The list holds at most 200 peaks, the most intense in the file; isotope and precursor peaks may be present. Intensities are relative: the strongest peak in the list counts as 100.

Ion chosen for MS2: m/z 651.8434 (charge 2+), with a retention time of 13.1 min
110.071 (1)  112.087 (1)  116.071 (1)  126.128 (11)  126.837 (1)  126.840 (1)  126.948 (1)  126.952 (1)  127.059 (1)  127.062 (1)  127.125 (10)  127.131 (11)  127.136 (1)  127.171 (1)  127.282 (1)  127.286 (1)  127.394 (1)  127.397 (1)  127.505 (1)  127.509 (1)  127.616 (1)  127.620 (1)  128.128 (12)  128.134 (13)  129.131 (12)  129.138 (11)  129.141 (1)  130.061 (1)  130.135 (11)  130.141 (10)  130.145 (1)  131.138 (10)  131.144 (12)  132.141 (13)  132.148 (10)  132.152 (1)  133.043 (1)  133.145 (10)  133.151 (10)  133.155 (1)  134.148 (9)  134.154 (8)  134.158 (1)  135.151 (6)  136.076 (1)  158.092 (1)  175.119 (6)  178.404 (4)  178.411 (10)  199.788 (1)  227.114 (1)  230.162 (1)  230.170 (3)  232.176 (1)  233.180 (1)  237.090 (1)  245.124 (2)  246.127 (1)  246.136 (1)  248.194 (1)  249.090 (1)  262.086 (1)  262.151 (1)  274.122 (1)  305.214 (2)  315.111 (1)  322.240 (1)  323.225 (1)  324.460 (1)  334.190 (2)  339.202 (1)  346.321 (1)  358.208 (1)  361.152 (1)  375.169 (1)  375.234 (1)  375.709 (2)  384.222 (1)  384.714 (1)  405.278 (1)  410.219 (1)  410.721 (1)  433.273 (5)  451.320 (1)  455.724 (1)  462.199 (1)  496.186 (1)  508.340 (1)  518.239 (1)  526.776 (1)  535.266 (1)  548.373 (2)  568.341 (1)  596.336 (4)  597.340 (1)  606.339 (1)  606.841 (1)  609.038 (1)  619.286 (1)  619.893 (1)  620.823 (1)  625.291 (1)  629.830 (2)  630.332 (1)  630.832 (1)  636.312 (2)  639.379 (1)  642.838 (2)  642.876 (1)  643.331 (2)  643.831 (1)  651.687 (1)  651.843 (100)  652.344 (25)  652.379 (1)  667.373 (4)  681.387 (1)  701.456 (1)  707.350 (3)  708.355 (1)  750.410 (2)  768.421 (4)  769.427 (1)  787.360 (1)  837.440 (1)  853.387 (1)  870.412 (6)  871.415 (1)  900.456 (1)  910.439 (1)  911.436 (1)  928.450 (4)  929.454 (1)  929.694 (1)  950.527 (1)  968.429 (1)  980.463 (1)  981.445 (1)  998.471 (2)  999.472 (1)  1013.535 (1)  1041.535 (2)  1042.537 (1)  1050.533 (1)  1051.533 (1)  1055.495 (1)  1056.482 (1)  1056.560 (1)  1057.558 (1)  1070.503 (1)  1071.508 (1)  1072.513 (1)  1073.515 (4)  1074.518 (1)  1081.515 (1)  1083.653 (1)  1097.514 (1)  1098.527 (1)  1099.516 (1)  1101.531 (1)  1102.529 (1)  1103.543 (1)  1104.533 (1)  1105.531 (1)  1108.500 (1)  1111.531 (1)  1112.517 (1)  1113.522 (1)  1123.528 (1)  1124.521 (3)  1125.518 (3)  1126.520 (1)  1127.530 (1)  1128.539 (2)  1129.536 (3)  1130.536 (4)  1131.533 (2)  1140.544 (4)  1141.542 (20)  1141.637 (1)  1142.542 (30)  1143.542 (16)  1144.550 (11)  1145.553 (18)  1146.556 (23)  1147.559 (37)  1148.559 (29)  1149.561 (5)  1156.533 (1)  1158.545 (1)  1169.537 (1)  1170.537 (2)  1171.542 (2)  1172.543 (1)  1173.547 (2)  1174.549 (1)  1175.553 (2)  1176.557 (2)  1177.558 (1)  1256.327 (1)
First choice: [+304.2071]-QYATC[+57.0215]LSR
Probability correct: 0.99
Not ruled out: none in contention
PTMs: a TMTpro tag on the N-terminus and carbamidomethylation on C5
Molecular formula: C49[13C]7H92N14[15N]2O17S
Theoretical neutral mass: 1301.6723 Da
Precursor mass error: -0.0 ppm
Matched intensity: 56%
Cleavages seen: 7 of 7
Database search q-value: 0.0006
Protein: Vitamin K-dependent gamma-carboxylase (GGCX, P38435)
Location: 446-453
Protein's organism: Homo sapiens
Stretches of unproven order: none
Peaks accounted for: [(112.087, "immonium R-NH3"), (126.128, "reporter ion"), (127.125, "reporter ion"), (127.131, "reporter ion"), (127.136, "reporter ion"), (128.128, "reporter ion"), (128.134, "reporter ion"), (129.131, "reporter ion"), (129.138, "reporter ion"), (129.141, "reporter ion"), (130.135, "reporter ion"), (130.141, "reporter ion"), (130.145, "reporter ion"), (131.138, "reporter ion"), (131.144, "reporter ion"), (132.141, "reporter ion"), (132.148, "reporter ion"), (132.152, "reporter ion"), (133.043, "immonium C(cam)"), (133.145, "reporter ion"), (133.151, "reporter ion"), (133.155, "reporter ion"), (134.148, "reporter ion"), (134.154, "reporter ion"), (134.158, "reporter ion"), (135.151, "reporter ion"), (136.076, "immonium Y"), (158.092, "y1-NH3"), (175.119, "y1"), (245.124, "y2-NH3"), (246.127, "y2-NH3 iso1"), (262.151, "y2"), (305.214, "tag ion"), (358.208, "y3-NH3"), (361.152, "int(C[+57.0215]LS)"), (375.169, "int(TC[+57.0215]L)"), (375.234, "y3"), (405.278, "a1"), (433.273, "b1"), (462.199, "int(TC[+57.0215]LS)"), (496.186, "int(YATC[+57.0215])"), (518.239, "y4-NH3"), (535.266, "y4"), (568.341, "a2"), (596.336, "b2"), (597.340, "b2 iso1"), (619.286, "y5-NH3"), (636.312, "y5"), (639.379, "a3"), (642.838, "prec-H2O^2"), (643.331, "prec-NH3^2"), (643.831, "prec-NH3^2 iso1"), (651.843, "prec^2"), (652.344, "prec^2 iso1"), (667.373, "b3"), (707.350, "y6"), (708.355, "y6 iso1"), (750.410, "b4-H2O"), (768.421, "b4"), (769.427, "b4 iso1"), (853.387, "y7-NH3"), (870.412, "y7"), (871.415, "y7 iso1"), (900.456, "a5"), (910.439, "b5-H2O"), (911.436, "b5-H2O iso1"), (928.450, "b5"), (929.454, "b5 iso1"), (1013.535, "a6"), (1041.535, "b6"), (1042.537, "b6 iso1"), (1111.531, "b7-NH3")]

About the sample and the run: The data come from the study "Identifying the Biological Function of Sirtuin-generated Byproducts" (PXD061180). The sample originates from Homo sapiens. The sample: strain: HCT116; material: cell lysate; extract: soluble fraction after 48-58 °C heat gradient; multiplexed treatments: water control, O-acetyl-ADP-ribose, ADP-ribose, nicotinamide, NAD, AMP (1 mM each). Protease for the digest: trypsin. The mass spectrometer used was Orbitrap Fusion Lumos, with HCD as the fragmentation method.